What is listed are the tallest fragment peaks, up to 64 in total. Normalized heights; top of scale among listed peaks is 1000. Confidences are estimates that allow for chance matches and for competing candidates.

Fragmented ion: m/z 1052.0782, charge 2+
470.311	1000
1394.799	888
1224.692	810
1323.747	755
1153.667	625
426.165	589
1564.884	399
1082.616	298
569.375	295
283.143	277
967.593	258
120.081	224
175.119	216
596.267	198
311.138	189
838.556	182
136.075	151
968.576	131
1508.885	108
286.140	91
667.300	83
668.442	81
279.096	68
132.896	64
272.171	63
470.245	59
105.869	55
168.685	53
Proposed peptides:
  FYDIGIAVAADEGLVVPVVR (prob. 0.99)
Precursor mass error: +0.3 ppm
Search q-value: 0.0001
Labelled peaks: immonium F at 120.081, immonium Y at 136.075, y1 at 175.119, internal-YD at 279.096, a2 at 283.143, internal-DIG at 286.140, b2 at 311.138, b3 at 426.165, y4 at 470.311, y5 at 569.375, b5 at 596.267, y6 at 668.442, y8 at 838.556, y9 at 967.593, y10 at 1082.616, y11 at 1153.667, y12 at 1224.692, y13 at 1323.747, y14 at 1394.799, y16 at 1564.884

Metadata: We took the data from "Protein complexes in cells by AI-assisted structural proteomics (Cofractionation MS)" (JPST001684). Organism of origin: Bacillus subtilis subsp. subtilis str. 168. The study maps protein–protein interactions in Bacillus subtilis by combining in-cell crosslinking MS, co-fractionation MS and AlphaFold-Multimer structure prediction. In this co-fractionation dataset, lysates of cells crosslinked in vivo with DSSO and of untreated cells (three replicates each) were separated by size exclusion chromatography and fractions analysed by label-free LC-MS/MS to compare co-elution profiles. Recorded for this sample: strain: 168. Cleavage enzyme: trypsin. Mass spectrometer used: Q Exactive.